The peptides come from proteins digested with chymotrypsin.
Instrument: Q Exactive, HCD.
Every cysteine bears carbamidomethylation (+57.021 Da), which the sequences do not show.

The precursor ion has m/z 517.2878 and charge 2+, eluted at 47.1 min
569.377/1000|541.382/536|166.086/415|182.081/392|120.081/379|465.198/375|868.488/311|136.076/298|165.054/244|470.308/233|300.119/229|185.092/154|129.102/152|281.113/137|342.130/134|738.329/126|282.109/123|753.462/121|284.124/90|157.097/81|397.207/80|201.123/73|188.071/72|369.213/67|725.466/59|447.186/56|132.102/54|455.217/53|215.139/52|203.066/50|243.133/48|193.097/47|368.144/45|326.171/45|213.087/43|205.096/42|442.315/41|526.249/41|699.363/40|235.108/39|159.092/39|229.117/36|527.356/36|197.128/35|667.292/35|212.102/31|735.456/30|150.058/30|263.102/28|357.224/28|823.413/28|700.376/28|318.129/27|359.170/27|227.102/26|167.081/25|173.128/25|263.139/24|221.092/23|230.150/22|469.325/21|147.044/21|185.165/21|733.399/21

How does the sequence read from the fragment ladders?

The precursor ion at m/z 517.2878 carries charge 2+, so its neutral mass is 1032.561 Da.

y ions in order from the C-terminus, measured from water plus a proton (19.018):
y1 166.086: +147.068 = F
y2 281.113: +115.027 = D
y3 368.144: +87.031 = S
y4 465.198: +97.054 = P
What is left from the last y ion to MH+: 568.37 = a gap that this step does not resolve

b fragments, read from the N-terminus, starting with one proton (1.007):
b(n) 357.224: +356.217 = a gap that this step does not resolve
b(n) 470.308: +113.084 = L/I
b(n) 569.377: +99.069 = V
b(n) 753.462: +184.085 = possibly P + S
b(n) 868.488: +115.026 = D
Between the last b ion and the whole peptide (MH+ - H2O): 147.07 = F

The steps fix [gap 356.217]LVPSDF, where a mass stands for residues that they leave open. Read L as L or I.

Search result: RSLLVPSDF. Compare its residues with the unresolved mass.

- RSL: calculated 356.217, observed 356.217
Peptide mass: 1032.560 Da (calculated).

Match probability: 0.99
Peak identities: 120.081 immonium F; 157.097 int PS-CO; 166.086 y1; 167.081 int PS-H2O; 173.128 int SL-CO; 185.092 int PS; 197.128 int VP; 201.123 int SL; 203.066 int SD; 263.102 y2-H2O; 281.113 y2; 282.109 int PSD-H2O; 300.119 int PSD; 357.224 b3; 368.144 y3; 442.315 a4; 447.186 y4-H2O; 465.198 y4; 470.308 b4; 541.382 a5; 569.377 b5; 725.466 a7; 735.456 b7-H2O; 753.462 b7; 868.488 b8